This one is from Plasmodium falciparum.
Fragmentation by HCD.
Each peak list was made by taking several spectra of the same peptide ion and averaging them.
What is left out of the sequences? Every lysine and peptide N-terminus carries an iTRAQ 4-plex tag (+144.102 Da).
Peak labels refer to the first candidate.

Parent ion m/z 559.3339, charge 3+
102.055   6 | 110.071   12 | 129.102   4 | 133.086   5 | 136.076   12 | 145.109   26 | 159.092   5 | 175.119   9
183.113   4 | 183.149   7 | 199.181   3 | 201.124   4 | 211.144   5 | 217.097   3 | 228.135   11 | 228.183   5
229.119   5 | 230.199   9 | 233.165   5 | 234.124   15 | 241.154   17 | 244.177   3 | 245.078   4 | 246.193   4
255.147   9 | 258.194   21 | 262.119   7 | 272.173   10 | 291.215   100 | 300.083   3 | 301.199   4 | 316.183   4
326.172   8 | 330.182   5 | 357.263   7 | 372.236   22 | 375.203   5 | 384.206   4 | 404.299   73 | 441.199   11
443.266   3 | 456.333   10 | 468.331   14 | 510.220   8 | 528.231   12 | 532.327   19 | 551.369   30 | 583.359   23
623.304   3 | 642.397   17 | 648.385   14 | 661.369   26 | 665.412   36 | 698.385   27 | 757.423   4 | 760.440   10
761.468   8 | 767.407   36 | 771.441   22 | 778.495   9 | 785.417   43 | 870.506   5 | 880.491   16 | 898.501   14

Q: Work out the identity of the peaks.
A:
tag ion: 145.109
SL-H2O internal: 183.113
PL-CO internal: 183.149
SL internal: 201.124
PL internal: 211.144
LN internal: 228.135
LD internal: 229.119
a1: 230.199
NF-CO internal: 234.124
b1: 258.194
NF internal: 262.119
y1: 291.215
PLD internal: 326.172
LNF internal: 375.203
y2: 404.299
PLDD internal: 441.199
b3: 468.331
PLDDS internal: 528.231
y3: 551.369
b4: 583.359
y4-NH3: 648.385
y4: 665.412
b5: 698.385
a6: 757.423
y5-NH3: 761.468
b6-H2O: 767.407
y5: 778.495
b6: 785.417
a7: 870.506
b7-H2O: 880.491
b7: 898.501

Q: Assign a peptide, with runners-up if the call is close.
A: LPLDDSLLNFLK (0.99)

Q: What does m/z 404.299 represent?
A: At m/z 404.299 the ion is y2, which denotes the last 2 residues (LK), charge 1+.

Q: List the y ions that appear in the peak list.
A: y1, y2, y3, y4 and y5.